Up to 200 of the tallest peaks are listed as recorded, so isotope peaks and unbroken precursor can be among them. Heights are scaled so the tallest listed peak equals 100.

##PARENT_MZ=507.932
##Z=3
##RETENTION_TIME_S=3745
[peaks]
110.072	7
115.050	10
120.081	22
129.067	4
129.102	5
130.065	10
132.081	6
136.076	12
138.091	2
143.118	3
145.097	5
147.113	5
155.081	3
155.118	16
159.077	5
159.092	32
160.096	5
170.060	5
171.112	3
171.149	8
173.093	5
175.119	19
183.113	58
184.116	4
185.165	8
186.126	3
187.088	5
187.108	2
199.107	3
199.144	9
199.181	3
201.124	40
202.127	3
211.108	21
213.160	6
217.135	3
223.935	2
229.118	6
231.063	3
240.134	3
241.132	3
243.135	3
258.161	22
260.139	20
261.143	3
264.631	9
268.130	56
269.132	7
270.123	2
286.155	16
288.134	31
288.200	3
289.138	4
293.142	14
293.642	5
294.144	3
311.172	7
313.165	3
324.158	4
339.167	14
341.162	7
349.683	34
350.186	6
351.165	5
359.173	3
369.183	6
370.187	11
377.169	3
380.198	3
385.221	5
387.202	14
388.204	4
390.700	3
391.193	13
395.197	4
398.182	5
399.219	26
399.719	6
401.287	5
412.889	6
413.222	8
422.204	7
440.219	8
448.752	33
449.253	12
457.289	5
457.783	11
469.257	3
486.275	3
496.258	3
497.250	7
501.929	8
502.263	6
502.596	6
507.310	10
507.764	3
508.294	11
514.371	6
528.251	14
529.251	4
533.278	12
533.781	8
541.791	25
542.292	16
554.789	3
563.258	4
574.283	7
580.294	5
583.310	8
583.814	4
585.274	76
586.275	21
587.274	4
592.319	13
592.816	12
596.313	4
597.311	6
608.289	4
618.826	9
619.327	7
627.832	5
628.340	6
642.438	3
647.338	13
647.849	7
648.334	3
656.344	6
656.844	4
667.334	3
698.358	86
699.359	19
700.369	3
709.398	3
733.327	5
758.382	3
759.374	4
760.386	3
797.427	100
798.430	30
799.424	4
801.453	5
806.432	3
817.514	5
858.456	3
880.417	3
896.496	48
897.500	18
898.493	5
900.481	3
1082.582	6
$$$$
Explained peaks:
immonium H: 110.072
int GA: 129.067
int LG-CO: 143.118
int AT-CO: 145.097
int AT-H2O: 155.081
immonium W: 159.092
immonium W M+1: 160.096
int LG: 171.112
int VV-CO: 171.149
int AT: 173.093
y1: 175.119
a2: 183.113
a2 M+1: 184.116
int VL-CO: 185.165
int VV: 199.144
b2: 211.108
int VL: 213.160
a3: 240.134
int TW-CO: 260.139
int TW-CO M+1: 261.143
y4 2+: 264.631
b3: 268.130
b3 M+1: 269.132
int TW-H2O: 270.123
y2-H2O: 286.155
int TW: 288.134
int TW M+1: 289.138
y5 2+: 293.142
y5 2+ M+1: 293.642
y5 2+ M+2: 294.144
a4: 311.172
b4: 339.167
int ATW-H2O: 341.162
y6 2+: 349.683
y6 2+ M+1: 350.186
int ATW: 359.173
int TWV: 387.202
int TWV M+1: 388.204
y7-NH3 2+: 390.700
y3: 391.193
y7 2+: 399.219
y7 2+ M+1: 399.719
b5-H2O: 422.204
b5: 440.219
y8 2+: 448.752
y8 2+ M+1: 449.253
int TWVV: 486.275
precursor-H2O 3+: 501.929
precursor-H2O 3+ M+1: 502.263
precursor-H2O 3+ M+2: 502.596
y4: 528.251
y4 M+1: 529.251
y9-NH3 2+: 533.278
y9-NH3 2+ M+1: 533.781
y9 2+: 541.791
y9 2+ M+1: 542.292
y10-H2O 2+: 583.310
y10-H2O 2+ M+1: 583.814
y5: 585.274
y5 M+1: 586.275
y5 M+2: 587.274
y10 2+: 592.319
y10 2+ M+1: 592.816
b6-H2O: 608.289
y11-H2O 2+: 618.826
y11-H2O 2+ M+1: 619.327
y11 2+: 627.832
y12-H2O 2+: 647.338
y12 2+: 656.344
y12 2+ M+1: 656.844
y6: 698.358
y6 M+1: 699.359
y6 M+2: 700.369
y7: 797.427
y7 M+1: 798.430
y8: 896.496
y8 M+1: 897.500
y9: 1082.582
Proposed peptides:
#1 D(-h2o)LGATWVVLGHSER | more likely than not, 80%

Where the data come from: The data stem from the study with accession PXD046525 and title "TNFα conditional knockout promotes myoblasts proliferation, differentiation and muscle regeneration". Source species: Mus musculus. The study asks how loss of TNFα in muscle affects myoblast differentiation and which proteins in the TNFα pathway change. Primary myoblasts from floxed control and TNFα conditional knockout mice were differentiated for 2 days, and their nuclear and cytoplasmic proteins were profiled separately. Sample details: material: primary myoblasts; genotype: floxed control (Tnf flox); time: 2 days differentiation; extract: cytoplasmic protein fraction. Proteins were proteolysed with trypsin. Fragmentation: HCD; instrument: Orbitrap Exploris 480.